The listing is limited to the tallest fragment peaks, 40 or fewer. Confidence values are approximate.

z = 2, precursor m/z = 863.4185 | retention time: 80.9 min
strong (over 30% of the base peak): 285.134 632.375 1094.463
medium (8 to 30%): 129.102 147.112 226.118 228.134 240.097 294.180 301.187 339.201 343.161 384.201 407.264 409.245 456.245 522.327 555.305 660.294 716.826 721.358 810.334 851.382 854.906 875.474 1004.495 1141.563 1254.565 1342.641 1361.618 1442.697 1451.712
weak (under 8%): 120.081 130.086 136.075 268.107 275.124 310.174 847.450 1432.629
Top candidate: FHVNSHEAGDPQLFK (prob. 0.99)
Modifications: none
Elemental formula: C78H112N22O23
Precursor mass error: -2.7 ppm
Matched intensity: 69%
Bonds covered: 9 of 14
From protein: Zinc finger protein 335 (ZNF335, Q9H4Z2)
Precursor neutral mass: 1724.822 Da
Assigned peaks: 632.375 [y5], 1094.463 [b10], 285.134 [b2], 226.118 [int(PQ)], 384.201 [b3], 294.180 [y2], 660.294 [b12²⁺], 129.102 [y1-H2O], 147.112 [y1], 407.264 [y3], 716.826 [b13²⁺], 1342.641 [y12], 721.358 [y13²⁺], 339.201 [int(PQL)], 854.906 [p-NH3²⁺], 1141.563 [y10], 1004.495 [y9], 851.382 [b7], 875.474 [y8], 130.086 [y1-NH3], 120.081 [imm. F]

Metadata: Species sampled: Homo sapiens. Sample details: strain: K562; treatment: none (nuclear proteome); extract: nuclear extract, FASP digest; method: label-free, SAX fractionation; fraction: SAX pH 8. Cleaved with trypsin. Fragment ions were generated by HCD.